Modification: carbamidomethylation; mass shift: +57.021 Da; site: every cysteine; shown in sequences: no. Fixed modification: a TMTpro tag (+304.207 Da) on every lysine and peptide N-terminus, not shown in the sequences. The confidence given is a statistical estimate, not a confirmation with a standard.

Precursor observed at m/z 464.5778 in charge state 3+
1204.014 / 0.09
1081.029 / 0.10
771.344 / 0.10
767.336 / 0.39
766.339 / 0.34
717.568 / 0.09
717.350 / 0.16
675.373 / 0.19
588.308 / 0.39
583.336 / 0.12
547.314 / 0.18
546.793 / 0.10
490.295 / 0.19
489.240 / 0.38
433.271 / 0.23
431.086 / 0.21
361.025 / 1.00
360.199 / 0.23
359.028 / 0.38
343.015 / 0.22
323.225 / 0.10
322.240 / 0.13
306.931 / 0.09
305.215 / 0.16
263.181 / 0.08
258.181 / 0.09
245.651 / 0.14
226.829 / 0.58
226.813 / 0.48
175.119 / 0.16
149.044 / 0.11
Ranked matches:
1) QGGQEVENAR (0.99)
Chemical formula: C50[13C]7H95N17[15N]2O21; Matched intensity: 32%; Backbone bonds with an ion: 8 of 9; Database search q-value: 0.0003; Taxon: Bdellovibrio bacteriovorus; Measured neutral mass: 1390.712 Da; Residues whose order the peaks leave open: N8-A9
Matched peaks:
175.119 → y1
305.215 → tag ion
360.199 → y3
433.271 → b1
489.240 → y4
490.295 → b2
547.314 → b3
588.308 → y5
675.373 → b4
717.350 → y6

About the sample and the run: The sample was sourced from Bdellovibrio bacteriovorus HD100. Conditions of this sample: strain: HD100 and K-12 MG1655; material: cell pellet; genotype: wild type; medium: Ca/HEPES buffer. The protein sample was treated with trypsin for digestion. What were the spectra measured on? Orbitrap Fusion Lumos.